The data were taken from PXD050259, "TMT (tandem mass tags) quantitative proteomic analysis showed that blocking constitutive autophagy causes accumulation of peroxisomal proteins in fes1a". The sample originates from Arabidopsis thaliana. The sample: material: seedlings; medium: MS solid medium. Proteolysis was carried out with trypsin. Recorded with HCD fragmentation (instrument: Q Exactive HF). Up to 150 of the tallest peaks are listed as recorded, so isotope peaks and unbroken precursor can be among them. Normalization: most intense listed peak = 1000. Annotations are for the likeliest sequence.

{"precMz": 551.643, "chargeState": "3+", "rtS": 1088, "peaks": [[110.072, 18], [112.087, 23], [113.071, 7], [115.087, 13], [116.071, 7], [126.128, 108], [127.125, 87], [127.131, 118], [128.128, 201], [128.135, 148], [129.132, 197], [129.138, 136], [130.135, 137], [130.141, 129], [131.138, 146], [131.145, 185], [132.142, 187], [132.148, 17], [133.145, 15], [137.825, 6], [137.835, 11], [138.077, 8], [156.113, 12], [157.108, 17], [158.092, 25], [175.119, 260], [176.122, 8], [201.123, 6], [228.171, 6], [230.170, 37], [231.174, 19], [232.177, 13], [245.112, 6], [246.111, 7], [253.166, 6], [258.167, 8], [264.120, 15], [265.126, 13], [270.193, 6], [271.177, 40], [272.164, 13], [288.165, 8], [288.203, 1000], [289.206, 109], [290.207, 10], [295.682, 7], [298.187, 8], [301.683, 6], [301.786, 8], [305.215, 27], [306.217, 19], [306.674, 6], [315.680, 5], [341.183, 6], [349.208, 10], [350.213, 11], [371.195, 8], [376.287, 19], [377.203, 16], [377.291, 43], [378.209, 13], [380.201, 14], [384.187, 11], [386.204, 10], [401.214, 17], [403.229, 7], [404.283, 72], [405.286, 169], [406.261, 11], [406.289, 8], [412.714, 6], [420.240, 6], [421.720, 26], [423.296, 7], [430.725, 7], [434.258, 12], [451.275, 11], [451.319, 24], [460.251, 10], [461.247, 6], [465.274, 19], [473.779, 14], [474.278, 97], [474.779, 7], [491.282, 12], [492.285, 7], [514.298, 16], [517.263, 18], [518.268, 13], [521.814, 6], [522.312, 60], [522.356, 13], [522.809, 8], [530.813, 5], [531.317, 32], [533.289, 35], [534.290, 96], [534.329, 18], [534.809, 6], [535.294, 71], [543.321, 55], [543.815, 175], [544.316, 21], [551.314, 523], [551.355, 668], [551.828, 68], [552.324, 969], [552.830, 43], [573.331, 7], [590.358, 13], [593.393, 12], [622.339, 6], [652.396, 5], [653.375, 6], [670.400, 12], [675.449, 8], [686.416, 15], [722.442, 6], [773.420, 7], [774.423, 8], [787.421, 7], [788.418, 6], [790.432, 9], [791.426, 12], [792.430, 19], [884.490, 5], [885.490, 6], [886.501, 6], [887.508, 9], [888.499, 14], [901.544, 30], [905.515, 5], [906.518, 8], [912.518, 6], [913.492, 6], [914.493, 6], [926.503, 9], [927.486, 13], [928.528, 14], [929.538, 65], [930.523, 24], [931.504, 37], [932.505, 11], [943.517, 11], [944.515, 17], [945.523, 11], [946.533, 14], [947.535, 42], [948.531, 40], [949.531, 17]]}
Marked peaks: immonium H 110.072 | reporter 126.128 | reporter 127.125 | reporter 127.131 | reporter 128.128 | reporter 128.135 | reporter 129.132 | reporter 129.138 | reporter 130.135 | reporter 130.141 | reporter 131.138 | reporter 131.145 | reporter 132.142 | reporter 132.148 | reporter 133.145 | y2-NH3++ 253.166 | b2++ 272.164 | whole tag 305.215 | b3-H2O++ 306.674 | b3++ 315.680 | b4-H2O++ 371.195 | b4++ 380.201 | b1 406.261 | b5-H2O++ 421.720 | b5++ 430.725 | y1 451.319 | y2 522.356 | b2 543.321 | y3 593.393 | y4 722.442
Interpretation: [+304.2071]-THSETAEAAK[+304.2071]
Match confidence: probable, 90%
Mods: a TMTpro tag on the N-terminus and a TMTpro tag on K10
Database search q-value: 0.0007
Stretches of unproven order: none